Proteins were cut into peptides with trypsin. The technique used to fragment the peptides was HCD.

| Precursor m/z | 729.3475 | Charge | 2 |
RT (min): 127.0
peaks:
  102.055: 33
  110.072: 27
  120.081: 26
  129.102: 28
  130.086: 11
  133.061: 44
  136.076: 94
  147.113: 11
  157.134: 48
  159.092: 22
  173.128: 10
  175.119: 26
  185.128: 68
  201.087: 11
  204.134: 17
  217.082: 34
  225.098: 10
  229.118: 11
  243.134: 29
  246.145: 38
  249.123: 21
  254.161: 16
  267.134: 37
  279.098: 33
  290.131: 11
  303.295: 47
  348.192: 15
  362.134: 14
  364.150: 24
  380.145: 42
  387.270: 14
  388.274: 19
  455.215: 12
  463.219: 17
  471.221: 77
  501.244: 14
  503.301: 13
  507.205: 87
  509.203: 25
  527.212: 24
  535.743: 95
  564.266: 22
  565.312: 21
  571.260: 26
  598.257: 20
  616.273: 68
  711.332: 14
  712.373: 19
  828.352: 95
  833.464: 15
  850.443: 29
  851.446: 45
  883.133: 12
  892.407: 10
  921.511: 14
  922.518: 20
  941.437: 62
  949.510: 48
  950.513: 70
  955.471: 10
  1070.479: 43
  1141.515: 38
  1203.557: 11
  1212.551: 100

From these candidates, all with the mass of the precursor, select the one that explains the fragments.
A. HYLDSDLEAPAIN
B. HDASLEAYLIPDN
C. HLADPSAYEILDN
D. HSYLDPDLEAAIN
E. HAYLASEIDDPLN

Answer: D

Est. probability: 99%
Assignments: 1212.551 b11+ | 535.743 b9++ | 828.352 b7+ | 136.076 Y immonium | 471.221 b8++ | 185.128 int(AI) | 616.273 b5+ | 941.437 b8+ | 157.134 int(AI-CO) | 133.061 y1+ | 1070.479 b9+ | 246.145 y2+ | 1141.515 b10+ | 102.055 E immonium | 243.134 int(LE) | 110.072 H immonium | 571.260 b10++ | 598.257 b5-H2O+ | 501.244 b4+ | 455.215 int(PDLE) | 201.087 int(EA) | 229.118 y2-NH3+ | 225.098 b2+